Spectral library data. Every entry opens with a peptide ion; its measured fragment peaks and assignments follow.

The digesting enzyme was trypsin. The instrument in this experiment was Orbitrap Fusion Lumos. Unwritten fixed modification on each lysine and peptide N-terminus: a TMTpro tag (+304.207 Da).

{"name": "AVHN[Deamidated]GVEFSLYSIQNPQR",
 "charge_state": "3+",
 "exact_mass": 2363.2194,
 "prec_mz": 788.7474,
 "peaks": {"110.071": [0.157, "imm H"],"201.123": [0.027, "int. SL"],"226.118": [0.039, "int. PQ"],"226.810": 0.039,"226.825": 0.401,"229.118": [0.025, "int. VE"],"230.170": 0.041,"244.129": 0.046,"253.092": [0.037, "int. HN[Deamidated]"],"277.120": [0.025, "int. EF"],"292.695": 0.026,"306.693": [0.313, "b3^2+"],"315.698": 0.073,"364.206": [0.226, "b4^2+"],"376.251": [0.250, "b1"],"383.202": [0.198, "y3-17"],"392.716": [0.704, "b5^2+"],"400.229": [0.212, "y3"],"419.248": 0.433,"428.253": 0.379,"442.251": [0.424, "b6^2+"],"475.319": [0.607, "b2"],"492.774": 0.192,"497.767": [0.215, "b7-18^2+"],"506.771": [1.000, "b7^2+"],"514.272": [0.181, "y4"],"566.308": 0.177,"571.301": [0.076, "b8-18^2+"],"580.306": [0.275, "b8^2+"],"584.384": [0.073, "a3"],"609.825": 0.131,"612.377": [0.362, "b3"],"614.816": [0.779, "b9-18^2+"],"623.822": [0.289, "b9^2+"],"642.330": [0.263, "y5"],"671.358": [0.166, "b10-18^2+"],"671.860": [0.183, "b10-18^2+ isotope"],"676.357": 0.423,"727.404": [0.095, "b4"],"747.894": 0.037,"755.413": [0.199, "y6"],"761.445": 0.094,"784.425": [0.068, "b5"],"796.407": [0.063, "b12-18^2+"],"796.901": [0.080, "b12-17^2+"],"806.402": 0.019,"824.435": [0.023, "y7-18"],"825.423": [0.030, "y7-17"],"837.496": 0.023,"842.445": [0.688, "y7"],"855.506": 0.020,"883.490": [0.025, "b6"],"945.959": 0.030,"988.492": [0.038, "y8-17"],"998.472": 0.025,"999.861": 0.020,"1005.508": [0.721, "y8"],"1013.538": 0.025,"1062.584": 0.018,"1068.496": 0.023,"1102.558": 0.048,"1118.592": [0.255, "y9"],"1187.622": [0.027, "y10-18"],"1188.607": [0.034, "y10-17"],"1205.624": [0.387, "y10"],"1208.113": 0.018,"1246.640": [0.021, "b9"],"1352.693": [0.241, "y11"],"1463.731": [0.030, "y12-18"],"1481.738": [0.166, "y12"],"1581.811": 0.032,"1637.822": [0.056, "y14"],"1638.832": [0.074, "y14 isotope"],"1752.839": [0.020, "y15"],"1753.848": 0.061}}
Probability correct: 99%